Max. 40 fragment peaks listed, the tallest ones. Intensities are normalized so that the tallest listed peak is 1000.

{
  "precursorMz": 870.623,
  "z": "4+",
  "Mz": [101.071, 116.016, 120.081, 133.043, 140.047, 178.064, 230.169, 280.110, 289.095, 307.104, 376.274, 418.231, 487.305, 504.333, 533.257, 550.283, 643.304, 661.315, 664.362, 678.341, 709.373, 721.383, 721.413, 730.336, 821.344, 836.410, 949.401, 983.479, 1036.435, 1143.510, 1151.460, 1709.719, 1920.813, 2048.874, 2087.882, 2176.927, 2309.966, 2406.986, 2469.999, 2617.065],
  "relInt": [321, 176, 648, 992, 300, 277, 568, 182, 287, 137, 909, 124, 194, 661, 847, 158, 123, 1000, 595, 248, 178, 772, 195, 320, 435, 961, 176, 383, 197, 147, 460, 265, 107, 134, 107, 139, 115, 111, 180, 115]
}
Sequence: (tmt)-MGDQC(cam)QSDIEC(cam)RPNQQC(cam)C(cam)FN(deam)GC(cam)QK(tmt) (prob. 99%)
Molecular formula: C131[13C]8H221N41[15N]2O49S6
Monoisotopic mass: 3478.4657 Da
Backbone bonds with an ion: 18 of 23
Source protein: WAP domain-containing protein (NEMVEDRAFT_v1g113727, A7SCV5)
Protein positions: 183-206
Organism: Nematostella vectensis
Observed mass: 3478.463 Da
Assigned peaks: immonium Q (101.07), immonium F (120.08), immonium C(cam) (133.04), intact tag (230.17), internal QC(cam) (289.10), y1 (376.27), b2 (418.23), y2-17 (487.31), y2 (504.33), b3 (533.26), b4-18 (643.30), b4 (661.32), y3 (664.36), y4 (721.38), b5 (821.34), y5 (836.41), b6 (949.40), y6 (983.48), b7 (1036.44), y7 (1143.51), b8 (1151.46), b12 (1709.72), b14 (1920.81), b15 (2048.87), b16 (2176.93)

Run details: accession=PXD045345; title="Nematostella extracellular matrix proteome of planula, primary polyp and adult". The sample is from Nematostella vectensis. Sample details: material: decellularized mesoglea (extracellular matrix). Protease for the digest: trypsin. The experiment used Q Exactive as its mass spectrometer.